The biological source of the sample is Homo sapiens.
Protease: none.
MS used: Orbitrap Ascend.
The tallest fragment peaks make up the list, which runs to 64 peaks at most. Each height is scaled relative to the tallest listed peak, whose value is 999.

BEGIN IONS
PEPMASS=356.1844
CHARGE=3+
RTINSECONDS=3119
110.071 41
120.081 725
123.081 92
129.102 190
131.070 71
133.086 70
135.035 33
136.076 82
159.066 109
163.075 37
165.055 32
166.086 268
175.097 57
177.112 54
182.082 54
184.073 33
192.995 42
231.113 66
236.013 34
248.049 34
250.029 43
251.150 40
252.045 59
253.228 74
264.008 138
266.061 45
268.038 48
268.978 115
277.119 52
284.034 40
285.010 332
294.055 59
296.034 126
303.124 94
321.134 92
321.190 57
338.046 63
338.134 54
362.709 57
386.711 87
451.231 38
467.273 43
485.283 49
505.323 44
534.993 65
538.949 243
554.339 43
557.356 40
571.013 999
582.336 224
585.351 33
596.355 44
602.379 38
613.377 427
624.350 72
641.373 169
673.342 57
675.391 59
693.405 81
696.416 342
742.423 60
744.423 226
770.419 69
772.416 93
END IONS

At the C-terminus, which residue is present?
F (phenylalanine).

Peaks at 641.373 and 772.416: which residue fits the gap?
Subtraction gives 131.043, which matches the residue mass of methionine (M) (131.040).

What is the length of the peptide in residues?
The peptide is 9 residues long.

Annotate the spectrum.
120.08 = F immonium, 166.09 = y1, 277.12 = y2-H2O, 321.19 = b6^2, 386.71 = b7^2, 451.23 = b8^2, 467.27 = b4-H2O, 485.28 = b4, 613.38 = a6, 624.35 = b6-NH3, 641.37 = b6, 744.42 = a7, 772.42 = b7

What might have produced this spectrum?
KAREGVMEF
P(correct): 0.99

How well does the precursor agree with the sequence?
Error +3.4 ppm vs. calculated m/z 356.1832.

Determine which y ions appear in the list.
y1.

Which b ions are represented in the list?
b4, b6, b7 and b8.

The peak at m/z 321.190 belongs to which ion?
The m/z 321.190 peak is b6^2, meaning the first 6 residues (KAREGV), charge 2+.